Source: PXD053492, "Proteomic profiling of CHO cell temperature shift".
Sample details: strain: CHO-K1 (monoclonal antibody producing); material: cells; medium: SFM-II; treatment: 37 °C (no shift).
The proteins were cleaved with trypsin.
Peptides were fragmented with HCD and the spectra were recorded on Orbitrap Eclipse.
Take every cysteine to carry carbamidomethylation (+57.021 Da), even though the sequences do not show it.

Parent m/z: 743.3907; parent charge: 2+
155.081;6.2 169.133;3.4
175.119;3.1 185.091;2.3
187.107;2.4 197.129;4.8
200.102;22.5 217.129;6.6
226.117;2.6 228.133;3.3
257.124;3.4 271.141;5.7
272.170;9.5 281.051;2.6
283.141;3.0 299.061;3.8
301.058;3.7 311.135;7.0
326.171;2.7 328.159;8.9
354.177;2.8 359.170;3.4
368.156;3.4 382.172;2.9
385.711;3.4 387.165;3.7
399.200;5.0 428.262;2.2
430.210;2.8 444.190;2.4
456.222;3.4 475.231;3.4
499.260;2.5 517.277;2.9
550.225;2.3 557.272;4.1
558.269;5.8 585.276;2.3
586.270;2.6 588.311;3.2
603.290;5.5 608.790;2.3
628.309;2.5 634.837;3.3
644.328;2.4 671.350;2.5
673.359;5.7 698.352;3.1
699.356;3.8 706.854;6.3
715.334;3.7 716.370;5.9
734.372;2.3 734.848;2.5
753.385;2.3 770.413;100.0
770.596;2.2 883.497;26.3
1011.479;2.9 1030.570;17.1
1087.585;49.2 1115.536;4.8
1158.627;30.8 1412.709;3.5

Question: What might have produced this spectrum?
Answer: GAAQAGFLPGSTGVPR
Conf.: 0.99
Competing matches: nothing close

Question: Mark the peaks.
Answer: internal PG (155.081) | internal VP-CO (169.133) | y1 (175.119) | internal VP (197.129) | b3 (200.102) | internal QAG (257.124) | internal AAQ (271.141) | y2 (272.170) | b4-NH3 (311.135) | b4 (328.159) | b5-NH3 (382.172) | y8^2 (385.711) | b5 (399.200) | y4 (428.262) | b6 (456.222) | b7-H2O (585.276) | b7-NH3 (586.270) | b7 (603.290) | y13-H2O^2 (634.837) | y7 (673.359) | b8-H2O (698.352) | b8-NH3 (699.356) | b8 (716.370) | y8-NH3 (753.385) | y8 (770.413) | y9 (883.497) | y10 (1030.570) | y11 (1087.585) | b13 (1115.536) | y12 (1158.627)

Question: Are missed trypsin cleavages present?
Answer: Missed sites: 0.